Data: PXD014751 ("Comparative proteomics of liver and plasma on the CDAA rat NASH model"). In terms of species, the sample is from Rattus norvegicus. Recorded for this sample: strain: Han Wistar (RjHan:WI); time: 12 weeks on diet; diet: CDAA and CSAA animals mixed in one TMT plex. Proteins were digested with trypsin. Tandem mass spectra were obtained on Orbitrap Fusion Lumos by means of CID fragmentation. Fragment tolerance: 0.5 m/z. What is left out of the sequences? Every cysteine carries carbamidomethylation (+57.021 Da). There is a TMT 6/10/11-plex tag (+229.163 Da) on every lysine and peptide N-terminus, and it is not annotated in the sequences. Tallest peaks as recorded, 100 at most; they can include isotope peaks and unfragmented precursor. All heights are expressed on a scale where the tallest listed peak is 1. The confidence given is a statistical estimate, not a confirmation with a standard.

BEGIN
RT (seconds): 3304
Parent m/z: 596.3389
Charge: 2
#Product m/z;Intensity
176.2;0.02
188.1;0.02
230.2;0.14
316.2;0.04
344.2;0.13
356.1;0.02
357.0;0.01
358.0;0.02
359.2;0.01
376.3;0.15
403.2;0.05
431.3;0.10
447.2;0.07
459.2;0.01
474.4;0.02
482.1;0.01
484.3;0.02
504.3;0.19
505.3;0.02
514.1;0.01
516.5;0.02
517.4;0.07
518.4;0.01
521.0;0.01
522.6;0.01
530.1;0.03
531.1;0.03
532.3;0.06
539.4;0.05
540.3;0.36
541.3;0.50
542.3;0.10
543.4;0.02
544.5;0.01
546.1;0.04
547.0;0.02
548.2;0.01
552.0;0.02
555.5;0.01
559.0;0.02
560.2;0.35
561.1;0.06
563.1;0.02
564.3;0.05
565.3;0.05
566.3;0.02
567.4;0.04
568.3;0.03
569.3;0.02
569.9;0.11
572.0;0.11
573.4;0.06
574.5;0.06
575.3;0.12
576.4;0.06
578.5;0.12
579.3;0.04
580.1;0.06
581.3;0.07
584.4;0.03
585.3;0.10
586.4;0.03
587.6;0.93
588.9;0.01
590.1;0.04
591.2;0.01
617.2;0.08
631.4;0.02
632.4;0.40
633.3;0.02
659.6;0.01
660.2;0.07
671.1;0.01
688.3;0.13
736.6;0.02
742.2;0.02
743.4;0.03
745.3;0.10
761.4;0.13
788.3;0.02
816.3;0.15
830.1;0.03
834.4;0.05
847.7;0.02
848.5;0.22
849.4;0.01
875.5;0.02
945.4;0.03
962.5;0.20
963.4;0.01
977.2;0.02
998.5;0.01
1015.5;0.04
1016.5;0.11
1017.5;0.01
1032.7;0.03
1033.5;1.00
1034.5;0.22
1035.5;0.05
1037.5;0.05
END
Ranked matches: {"NSEGAGAK": "99%"}
Molecular formula: C44[13C]8H88N12[15N]2O17 | Theoretical neutral mass: 1190.6661 Da | Mass error: -2.4 ppm | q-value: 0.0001 | Source protein: Prefoldin subunit 2 (Pfdn2, B0BN18) | Termini: one end was not made by the enzyme | Stretches of unproven order: none
Annotation: a_1+ at 316.2 | b_1+ at 344.2 | y_1+ at 376.3 | a_2+ at 403.2 | b_2+ at 431.3 | y_2+ at 447.2 | y_3+ at 504.3 | y_3+ iso1 at 505.3 | a_3+ at 532.3 | b_3+ at 560.2 | b_3+ iso1 at 561.1 | y_4+ at 575.3 | y_4+ iso1 at 576.4 | precursor-H2O++ at 587.6 | b_4+ at 617.2 | y_5+ at 632.4 | y_5+ iso1 at 633.3 | b_5+ at 688.3 | y_6-H2O+ at 743.4 | b_6+ at 745.3 | y_6+ at 761.4 | b_7+ at 816.3 | y_7+ at 848.5 | y_7+ iso1 at 849.4